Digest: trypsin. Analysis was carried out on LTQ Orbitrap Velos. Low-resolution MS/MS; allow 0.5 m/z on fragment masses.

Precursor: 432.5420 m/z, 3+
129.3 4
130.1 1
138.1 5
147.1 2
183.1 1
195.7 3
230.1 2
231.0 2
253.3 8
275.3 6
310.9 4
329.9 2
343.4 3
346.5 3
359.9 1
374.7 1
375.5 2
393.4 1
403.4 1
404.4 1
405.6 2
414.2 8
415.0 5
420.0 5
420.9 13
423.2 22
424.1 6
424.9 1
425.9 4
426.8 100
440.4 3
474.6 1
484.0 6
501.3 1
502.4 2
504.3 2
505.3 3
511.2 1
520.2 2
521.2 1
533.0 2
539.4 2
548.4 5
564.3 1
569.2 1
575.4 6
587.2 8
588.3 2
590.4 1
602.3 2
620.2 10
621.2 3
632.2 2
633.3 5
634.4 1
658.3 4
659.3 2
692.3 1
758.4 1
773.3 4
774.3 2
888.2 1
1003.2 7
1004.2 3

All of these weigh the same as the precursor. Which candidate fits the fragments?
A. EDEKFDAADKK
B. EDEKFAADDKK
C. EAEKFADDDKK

Selected: C, EAEKFADDDKK. Looking at matched b and y ions, we get 8 for A, 9 for B and 16 for C.

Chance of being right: 0.99
What each peak is: 426.8: precursor-H2O+++; 620.2: y5; 587.2: b5-H2O; 253.3: y4++; 484.0: y8++; 275.3: y2; 138.1: y2++; 420.0: y7++; 548.4: y9++; 773.3: b7-H2O; 310.9: y5++; 658.3: b6-H2O; 505.3: y4; 440.4: b4-H2O; 621.2: y5 M+1; 195.7: y3++; 774.3: b7-H2O M+1; 659.3: b6-H2O M+1